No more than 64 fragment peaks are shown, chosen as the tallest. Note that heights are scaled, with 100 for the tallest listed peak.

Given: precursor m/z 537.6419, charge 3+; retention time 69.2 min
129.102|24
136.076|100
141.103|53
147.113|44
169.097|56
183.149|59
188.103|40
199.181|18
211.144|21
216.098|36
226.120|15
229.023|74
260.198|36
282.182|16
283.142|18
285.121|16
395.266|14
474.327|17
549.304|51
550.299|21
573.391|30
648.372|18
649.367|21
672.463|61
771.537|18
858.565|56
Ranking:
  (pyro)-QQLERDSVVLSLLK: fairly confident, 90%
Modifications: cyclisation to pyroglutamate on the N-terminus
Explained intensity: 29%
Neutral mass: 1609.904 Da
Labelled peaks: y1 = 147.113, y2 = 260.198, y5 = 573.391, y6 = 672.463, y7 = 771.537, y8 = 858.565, y1-18 = 129.102

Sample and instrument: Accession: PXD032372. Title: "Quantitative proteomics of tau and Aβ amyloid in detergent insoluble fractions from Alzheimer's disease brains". Derived from Homo sapiens. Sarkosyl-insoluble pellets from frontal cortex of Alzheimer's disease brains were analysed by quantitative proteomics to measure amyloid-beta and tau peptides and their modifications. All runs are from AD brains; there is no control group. Sample conditions: material: frontal cortex; clinical group: Alzheimer's disease. Digest: trypsin. The mass spectrometer used was Orbitrap Eclipse, with HCD as the fragmentation method.